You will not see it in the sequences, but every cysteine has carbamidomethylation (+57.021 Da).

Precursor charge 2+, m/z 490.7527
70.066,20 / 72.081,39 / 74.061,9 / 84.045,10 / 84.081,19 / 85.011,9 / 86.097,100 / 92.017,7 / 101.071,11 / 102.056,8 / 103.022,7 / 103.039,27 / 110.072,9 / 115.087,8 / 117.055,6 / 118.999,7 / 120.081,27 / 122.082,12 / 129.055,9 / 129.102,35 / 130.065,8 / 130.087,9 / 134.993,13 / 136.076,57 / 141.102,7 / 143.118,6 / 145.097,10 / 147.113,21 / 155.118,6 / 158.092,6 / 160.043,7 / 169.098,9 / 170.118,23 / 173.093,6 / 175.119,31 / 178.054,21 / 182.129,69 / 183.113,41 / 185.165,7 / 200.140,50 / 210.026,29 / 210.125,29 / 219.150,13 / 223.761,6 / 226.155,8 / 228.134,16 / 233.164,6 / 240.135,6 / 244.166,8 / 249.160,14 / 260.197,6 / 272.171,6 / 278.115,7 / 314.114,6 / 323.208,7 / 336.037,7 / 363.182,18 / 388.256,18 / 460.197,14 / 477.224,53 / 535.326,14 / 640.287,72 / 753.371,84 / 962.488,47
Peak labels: 175.119 (y1 +R), 363.182 (y3 +GM), 477.224 (y4 +N), 640.287 (y5 +Y), 753.371 (y6 +L), 228.134 (b2 +QV), 158.092 (y1-NH3), 460.197 (y4-NH3), 210.125 (b2-H2O), 323.208 (b3-H2O), 101.071 (a1), 200.140 (a2), 278.115 (internal YN), 72.081 (V immonium), 84.045 (Q-NH3 immonium), 86.097 (L/I immonium), 136.076 (Y immonium)
Peptide matches:
#1 QVLYNGMR	near certain, 99%
PTMs: none | Mass error: -0.1 ppm | Explained intensity: 47% | Backbone bonds with an ion: 5 of 7 | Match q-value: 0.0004 | Species: Saccharomyces cerevisiae | Precursor neutral mass: 979.491 Da | Stretches of unproven order: Q1-V2, G6-M7

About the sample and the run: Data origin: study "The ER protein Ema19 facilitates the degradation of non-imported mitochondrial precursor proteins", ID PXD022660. Species listed for the study: Chlamydomonas reinhardtii and Saccharomyces cerevisiae. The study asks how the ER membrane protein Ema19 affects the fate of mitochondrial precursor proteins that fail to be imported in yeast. Sample conditions: material: cell lysate; medium: full medium with 2% glucose; extract: GFP-Trap co-immunoprecipitation, on-bead tryptic digest. Proteins were proteolysed with trypsin. The peptides were measured on Q Exactive HF. Fragments with a clear isotope pattern were recalculated as singly charged ions.